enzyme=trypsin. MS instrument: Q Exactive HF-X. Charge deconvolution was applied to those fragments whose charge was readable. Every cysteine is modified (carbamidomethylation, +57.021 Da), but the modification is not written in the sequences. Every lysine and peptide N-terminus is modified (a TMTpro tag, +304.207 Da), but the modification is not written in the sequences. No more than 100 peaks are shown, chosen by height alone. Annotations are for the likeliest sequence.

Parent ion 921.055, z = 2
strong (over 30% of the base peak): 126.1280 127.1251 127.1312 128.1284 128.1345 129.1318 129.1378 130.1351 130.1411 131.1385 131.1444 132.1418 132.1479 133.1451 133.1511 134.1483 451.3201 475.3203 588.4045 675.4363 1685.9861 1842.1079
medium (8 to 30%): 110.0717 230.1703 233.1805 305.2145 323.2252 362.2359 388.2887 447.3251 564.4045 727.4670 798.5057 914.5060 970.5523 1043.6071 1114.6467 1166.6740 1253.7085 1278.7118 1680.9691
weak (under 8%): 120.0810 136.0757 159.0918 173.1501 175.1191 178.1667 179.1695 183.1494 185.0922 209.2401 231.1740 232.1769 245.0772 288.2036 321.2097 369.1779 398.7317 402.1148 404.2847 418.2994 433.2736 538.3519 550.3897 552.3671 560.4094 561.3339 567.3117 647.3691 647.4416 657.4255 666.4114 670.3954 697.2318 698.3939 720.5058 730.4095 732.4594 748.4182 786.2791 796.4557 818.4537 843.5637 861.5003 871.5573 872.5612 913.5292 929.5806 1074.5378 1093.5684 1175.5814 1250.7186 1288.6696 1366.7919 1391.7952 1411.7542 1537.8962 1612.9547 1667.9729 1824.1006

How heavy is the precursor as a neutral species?
With 1.00728 as the proton mass, (m/z − 1.00728) × 2 = 1840.095 Da.

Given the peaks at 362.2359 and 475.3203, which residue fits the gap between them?
The residue mass of leucine or isoleucine (L/I) is 113.0841, which matches the gap of 113.0844.

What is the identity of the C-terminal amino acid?
Lysine (K)

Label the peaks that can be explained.
451.3201: y1 | 564.4045: y2 | 727.4670: y3 | 798.5057: y4 | 913.5292: y5 | 970.5523: y6 | 1166.6740: y8 | 1253.7085: y9 | 1366.7919: y10 | 362.2359: b1 | 475.3203: b2 | 588.4045: b3 | 675.4363: b4 | 871.5573: b6 | 1043.6071: b8 | 1114.6467: b9 | 657.4255: b4-H2O | 447.3251: a2 | 560.4094: a3 | 647.4416: a4 | 843.5637: a6 | 185.0922: internal SP | 369.1779: internal PVGD | 136.0757: immonium Y | 305.2145: whole tag | 126.1280: reporter ion | 127.1251: reporter ion | 127.1312: reporter ion | 128.1284: reporter ion | 128.1345: reporter ion | 129.1318: reporter ion | 129.1378: reporter ion | 130.1351: reporter ion | 130.1411: reporter ion | 131.1385: reporter ion | 131.1444: reporter ion | 132.1418: reporter ion | 132.1479: reporter ion | 133.1451: reporter ion | 133.1511: reporter ion | 134.1483: reporter ion

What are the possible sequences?
GIISPVGDAYLK
Assignment confidence: almost certain

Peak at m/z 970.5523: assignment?
The signal at m/z 970.5523 is annotated y6: the last 6 residues (GDAYLK), charge 1+.

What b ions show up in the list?
b1, b2, b3, b4, b6, b8 and b9.